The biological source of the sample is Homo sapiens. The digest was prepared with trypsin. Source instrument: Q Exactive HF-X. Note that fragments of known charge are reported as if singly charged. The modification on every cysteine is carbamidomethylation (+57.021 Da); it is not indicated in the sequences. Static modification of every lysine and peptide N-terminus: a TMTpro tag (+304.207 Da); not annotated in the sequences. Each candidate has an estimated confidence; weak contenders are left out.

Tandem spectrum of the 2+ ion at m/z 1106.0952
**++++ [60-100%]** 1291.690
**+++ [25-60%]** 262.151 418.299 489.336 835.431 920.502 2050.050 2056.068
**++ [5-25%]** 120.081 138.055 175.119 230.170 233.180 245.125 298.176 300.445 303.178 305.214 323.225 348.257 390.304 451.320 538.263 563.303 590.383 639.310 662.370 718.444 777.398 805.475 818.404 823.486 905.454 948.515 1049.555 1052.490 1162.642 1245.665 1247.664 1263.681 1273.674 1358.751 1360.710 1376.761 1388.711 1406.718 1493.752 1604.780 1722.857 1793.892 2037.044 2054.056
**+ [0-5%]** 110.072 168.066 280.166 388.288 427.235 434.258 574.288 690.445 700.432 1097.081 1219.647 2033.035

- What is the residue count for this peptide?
  17 residues.

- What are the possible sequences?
  LATQSN(deam)EITIPVTFESR
How sure: 99%

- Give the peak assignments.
  120.081 → imm F
175.119 → y1
245.125 → y2-17
262.151 → y2
280.166 → int PVT-18
298.176 → int PVT
305.214 → tag ion
390.304 → a1
418.299 → b1
489.336 → b2
538.263 → y4
574.288 → int PVTFE
590.383 → b3
639.310 → y5
690.445 → a4
700.432 → b4-18
718.444 → b4
805.475 → b5
818.404 → y7-17
835.431 → y7
920.502 → b6
948.515 → y8
1097.081 → p-18^2
1245.665 → b9-18
1263.681 → b9
1273.674 → y11-18
1291.690 → y11
1358.751 → b10-18
1376.761 → b10
1388.711 → y12-18
1406.718 → y12
1493.752 → y13
1604.780 → y14-17
1722.857 → y15
1793.892 → y16

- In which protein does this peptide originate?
  Heat shock protein beta-1 (HSPB1, P04792), residues 172 to 188.

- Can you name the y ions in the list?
  y1, y2, y4, y5, y7, y8, y11, y12, y13, y15 and y16.

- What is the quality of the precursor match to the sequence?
  m/z (calc) = 1106.0950; error = +0.1 ppm.